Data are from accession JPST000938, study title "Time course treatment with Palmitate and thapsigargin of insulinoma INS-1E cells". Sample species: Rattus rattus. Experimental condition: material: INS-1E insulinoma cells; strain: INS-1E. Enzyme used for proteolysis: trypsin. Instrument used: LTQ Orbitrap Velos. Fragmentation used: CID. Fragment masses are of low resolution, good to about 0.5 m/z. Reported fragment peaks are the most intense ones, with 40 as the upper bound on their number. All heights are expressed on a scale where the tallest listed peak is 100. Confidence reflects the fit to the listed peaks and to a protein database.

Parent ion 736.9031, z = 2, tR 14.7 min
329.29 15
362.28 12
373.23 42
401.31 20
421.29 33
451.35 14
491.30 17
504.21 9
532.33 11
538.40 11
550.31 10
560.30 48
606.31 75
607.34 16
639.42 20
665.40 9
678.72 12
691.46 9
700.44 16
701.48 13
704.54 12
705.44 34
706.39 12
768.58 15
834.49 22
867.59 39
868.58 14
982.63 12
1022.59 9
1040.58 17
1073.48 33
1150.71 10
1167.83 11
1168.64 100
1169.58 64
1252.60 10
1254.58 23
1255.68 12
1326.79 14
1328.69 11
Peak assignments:
362.28,b1
451.35,y1
491.30,b2
538.40,y2
606.31,b3
607.34,b3 isotope
639.42,y3
705.44,b4
706.39,b4 isotope
768.58,y4
834.49,b5
867.59,y5
868.58,y5 isotope
982.63,y6
1022.59,b7
Best candidate: [iTRAQ8plex]-GEDVETSK[iTRAQ8plex] - 99%
Monoisotopic mass: 1471.7980 Da
Precursor mass error: -4.3 ppm
Bonds covered: 7 of 7
Protein match: Endothelial differentiation-related factor 1 (Edf1, P69736)
Observed mass: 1471.792 Da
Residues whose order the peaks leave open: none